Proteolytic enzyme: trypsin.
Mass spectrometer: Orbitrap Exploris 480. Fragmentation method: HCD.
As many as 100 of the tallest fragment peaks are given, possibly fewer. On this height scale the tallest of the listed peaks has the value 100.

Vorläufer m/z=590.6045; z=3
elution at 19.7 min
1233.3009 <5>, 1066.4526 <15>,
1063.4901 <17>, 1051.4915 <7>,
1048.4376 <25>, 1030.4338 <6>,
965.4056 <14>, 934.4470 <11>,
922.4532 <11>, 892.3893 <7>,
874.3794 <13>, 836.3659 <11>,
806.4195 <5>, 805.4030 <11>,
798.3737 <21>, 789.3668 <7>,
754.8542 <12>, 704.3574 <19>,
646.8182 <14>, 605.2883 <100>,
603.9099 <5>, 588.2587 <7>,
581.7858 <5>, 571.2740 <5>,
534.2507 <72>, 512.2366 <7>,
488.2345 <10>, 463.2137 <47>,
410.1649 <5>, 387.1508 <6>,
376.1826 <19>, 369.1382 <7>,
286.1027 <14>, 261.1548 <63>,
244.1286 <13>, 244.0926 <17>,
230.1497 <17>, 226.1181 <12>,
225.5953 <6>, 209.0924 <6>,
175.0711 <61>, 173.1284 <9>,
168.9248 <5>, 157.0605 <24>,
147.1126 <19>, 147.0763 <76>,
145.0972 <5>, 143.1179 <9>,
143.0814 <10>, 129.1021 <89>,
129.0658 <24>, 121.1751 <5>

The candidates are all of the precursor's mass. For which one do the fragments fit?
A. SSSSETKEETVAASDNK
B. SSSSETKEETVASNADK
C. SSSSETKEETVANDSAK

Answer A: SSSSETKEETVAASDNK.

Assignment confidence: near certain
Ions assigned: {"129.10": "y1-H2O", "143.08": "internal AA", "147.08": "a2", "147.11": "y1", "157.06": "b2-H2O", "175.07": "b2", "230.15": "internal TK", "244.09": "b3-H2O", "244.13": "y2-NH3", "261.15": "y2", "376.18": "y3", "463.21": "y4", "488.23": "internal ETKE", "534.25": "y5", "588.26": "y6-NH3", "605.29": "y6", "646.82": "y12^2", "704.36": "y7", "754.85": "y14^2", "789.37": "y15-H2O^2", "798.37": "y15^2", "805.40": "y8", "836.37": "b8", "934.45": "y9", "965.41": "b9", "1048.44": "b10-H2O", "1063.49": "y10", "1066.45": "b10"}